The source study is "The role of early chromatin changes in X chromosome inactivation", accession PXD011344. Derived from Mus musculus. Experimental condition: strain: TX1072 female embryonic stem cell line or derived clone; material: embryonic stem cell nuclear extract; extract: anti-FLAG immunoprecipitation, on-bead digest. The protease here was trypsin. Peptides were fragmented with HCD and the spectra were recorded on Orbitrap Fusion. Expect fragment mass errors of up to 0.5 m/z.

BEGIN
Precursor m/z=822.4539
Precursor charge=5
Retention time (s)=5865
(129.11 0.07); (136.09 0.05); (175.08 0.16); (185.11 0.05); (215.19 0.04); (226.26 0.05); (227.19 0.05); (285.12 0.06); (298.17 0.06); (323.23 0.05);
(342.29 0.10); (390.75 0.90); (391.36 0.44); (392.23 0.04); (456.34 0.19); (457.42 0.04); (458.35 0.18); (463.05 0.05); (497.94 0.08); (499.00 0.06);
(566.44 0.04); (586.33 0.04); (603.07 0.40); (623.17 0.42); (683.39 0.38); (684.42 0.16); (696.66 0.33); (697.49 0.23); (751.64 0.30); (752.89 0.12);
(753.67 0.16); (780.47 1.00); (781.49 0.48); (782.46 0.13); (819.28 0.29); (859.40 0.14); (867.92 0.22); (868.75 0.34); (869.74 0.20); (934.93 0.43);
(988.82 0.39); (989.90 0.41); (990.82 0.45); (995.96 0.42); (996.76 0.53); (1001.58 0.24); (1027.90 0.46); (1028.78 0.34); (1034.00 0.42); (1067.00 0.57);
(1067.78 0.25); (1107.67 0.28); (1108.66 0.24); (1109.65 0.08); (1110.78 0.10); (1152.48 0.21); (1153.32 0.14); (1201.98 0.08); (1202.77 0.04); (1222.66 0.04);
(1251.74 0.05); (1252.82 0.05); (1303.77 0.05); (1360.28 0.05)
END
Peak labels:
y1 175.08
y4 458.35
y5 586.33
y6 683.39
y6^2+ 342.29
y7 780.47
y7^2+ 390.75
y8^2+ 456.34
y26^3+ 1001.58
b2^2+ 136.09
b9^2+ 497.94
b10 1107.67
b11^2+ 623.17
b12^2+ 696.66
b15^2+ 867.92
b17^2+ 988.82
b20^2+ 1152.48
b21^2+ 1201.98
b24^3+ 934.93
b26^3+ 995.96
b27^3+ 1034.00
b5-18 566.44
y19^2+ or b28^3+ 1067.00
precursor-18^5+ 819.28
y6 13C 684.42
y7 13C 781.49
b10 13C 1108.66
Best hit: NRLVTLPEAIHFLTEIQVLDVRENPSLVMPPKPADR
Assignment confidence: 0.99
Modifications: none; Chemical formula: C184H303N51O53S; Calculated mass: 4107.2303 Da; Matched intensity: 58%; Bonds covered: 18 of 35; Organism: Mus musculus